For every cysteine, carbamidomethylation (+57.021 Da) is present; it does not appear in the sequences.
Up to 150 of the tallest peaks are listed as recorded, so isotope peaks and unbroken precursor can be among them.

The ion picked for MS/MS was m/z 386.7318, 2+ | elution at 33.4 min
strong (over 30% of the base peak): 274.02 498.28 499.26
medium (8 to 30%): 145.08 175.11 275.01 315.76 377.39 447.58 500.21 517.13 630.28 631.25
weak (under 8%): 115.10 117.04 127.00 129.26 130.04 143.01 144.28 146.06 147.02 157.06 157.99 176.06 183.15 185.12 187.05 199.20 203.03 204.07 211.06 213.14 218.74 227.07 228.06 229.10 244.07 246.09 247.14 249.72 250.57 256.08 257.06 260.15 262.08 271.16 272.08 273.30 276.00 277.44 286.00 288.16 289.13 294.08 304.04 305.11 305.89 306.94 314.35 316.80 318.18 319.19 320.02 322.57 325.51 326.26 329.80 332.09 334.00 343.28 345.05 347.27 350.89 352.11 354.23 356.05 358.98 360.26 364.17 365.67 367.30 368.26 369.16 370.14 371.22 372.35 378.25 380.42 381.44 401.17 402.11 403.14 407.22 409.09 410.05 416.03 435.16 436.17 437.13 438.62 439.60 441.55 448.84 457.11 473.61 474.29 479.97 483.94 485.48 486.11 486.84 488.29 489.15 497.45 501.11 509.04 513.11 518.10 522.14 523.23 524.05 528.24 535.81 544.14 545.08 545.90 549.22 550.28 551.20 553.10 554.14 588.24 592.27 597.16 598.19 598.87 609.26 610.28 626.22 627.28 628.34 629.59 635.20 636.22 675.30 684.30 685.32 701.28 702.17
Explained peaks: y4 at 517.13, y5 +L at 630.28, y5^2+ at 315.76, b2 +AA at 143.01, b3 +L at 256.08, b4 +I at 369.16, b5 +E at 498.28, y1-17 at 130.04, y4 isotope at 518.10, y5 isotope at 631.25
First choice: AALIEKQ
Posterior probability: 95%
Matched intensity: 32%
Bonds covered: 4 of 6
Protein match: Phage shock protein A (pspA, P0AFM7)
Position in protein: 89-95
Neutral mass: 771.449 Da
Specificity: one end was not made by the enzyme

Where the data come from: This one is from Escherichia coli. Experimental condition: method: C18 nanoLC, Orbitrap Fusion Lumos, positive mode, DDA CID. Digestion was done with trypsin. Fragment ions were generated by CID. Fragments were measured at unit resolution, so match them within 0.5 m/z.